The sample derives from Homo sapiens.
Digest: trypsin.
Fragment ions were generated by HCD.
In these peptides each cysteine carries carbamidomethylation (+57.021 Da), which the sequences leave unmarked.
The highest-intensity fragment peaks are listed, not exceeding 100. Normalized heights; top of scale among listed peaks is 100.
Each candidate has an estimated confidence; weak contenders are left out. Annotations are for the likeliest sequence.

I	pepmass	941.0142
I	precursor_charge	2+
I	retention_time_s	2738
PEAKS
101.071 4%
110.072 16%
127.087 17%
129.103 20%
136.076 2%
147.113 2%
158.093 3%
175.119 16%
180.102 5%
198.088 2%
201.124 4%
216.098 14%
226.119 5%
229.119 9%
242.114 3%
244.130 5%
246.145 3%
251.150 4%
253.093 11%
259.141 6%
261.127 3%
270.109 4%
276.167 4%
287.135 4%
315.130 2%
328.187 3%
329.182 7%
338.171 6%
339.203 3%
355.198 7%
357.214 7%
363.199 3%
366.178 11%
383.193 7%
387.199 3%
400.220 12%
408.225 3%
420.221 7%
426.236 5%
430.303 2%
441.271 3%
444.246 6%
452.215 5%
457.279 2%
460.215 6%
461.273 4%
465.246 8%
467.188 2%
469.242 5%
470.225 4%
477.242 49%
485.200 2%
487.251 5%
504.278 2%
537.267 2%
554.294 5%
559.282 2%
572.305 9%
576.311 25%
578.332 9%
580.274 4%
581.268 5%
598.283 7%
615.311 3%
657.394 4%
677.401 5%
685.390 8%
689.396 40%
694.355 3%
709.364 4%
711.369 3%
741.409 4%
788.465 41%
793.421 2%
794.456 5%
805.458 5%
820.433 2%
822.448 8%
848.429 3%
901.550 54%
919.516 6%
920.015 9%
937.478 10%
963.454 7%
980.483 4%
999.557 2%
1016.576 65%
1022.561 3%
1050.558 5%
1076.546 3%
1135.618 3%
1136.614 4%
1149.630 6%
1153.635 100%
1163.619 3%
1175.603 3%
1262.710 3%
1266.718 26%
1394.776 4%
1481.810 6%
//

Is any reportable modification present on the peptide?
Affirmative: carbamylation on the N-terminus.

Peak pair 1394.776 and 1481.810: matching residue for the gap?
Spacing 87.034 -> serine (S), residue mass 87.032.

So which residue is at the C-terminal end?
R = arginine.

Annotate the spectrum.
immonium Q = 101.07 | immonium H = 110.07 | a1 = 129.10 | y1-NH3 = 158.09 | y1 = 175.12 | internal SQ-H2O = 198.09 | internal DI-CO = 201.12 | internal SQ = 216.10 | internal DI = 229.12 | a2 = 244.13 | internal IH = 251.15 | internal HD = 253.09 | y2-NH3 = 259.14 | y2 = 276.17 | internal DIV = 328.19 | internal SQI = 329.18 | y3 = 363.20 | internal IHD = 366.18 | b3-NH3 = 383.19 | b3 = 400.22 | y4 = 420.22 | internal DIVL = 441.27 | internal KSQI = 457.28 | y5-NH3 = 460.22 | internal HDIV = 465.25 | b4-H2O = 469.24 | b4-NH3 = 470.23 | y5 = 477.24 | b4 = 487.25 | y6-NH3 = 559.28 | y6 = 576.31 | b5-NH3 = 598.28 | b5 = 615.31 | y7 = 689.40 | b6-NH3 = 711.37 | y14++ = 741.41 | y8 = 788.47 | y15++ = 805.46 | b7-NH3 = 848.43 | y9 = 901.55 | b8-NH3 = 963.45 | b8 = 980.48 | y10-NH3 = 999.56 | y10 = 1016.58 | b9-NH3 = 1076.55 | y11-H2O = 1135.62 | y11-NH3 = 1136.61 | y11 = 1153.64 | b10-NH3 = 1175.60 | y12 = 1266.72 | y13 = 1394.78 | y14 = 1481.81

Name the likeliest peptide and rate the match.
(+43.01)-LDKSQIHDIVLVGGSTR - almost certain

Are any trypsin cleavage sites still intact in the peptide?
It contains 1, located after K3.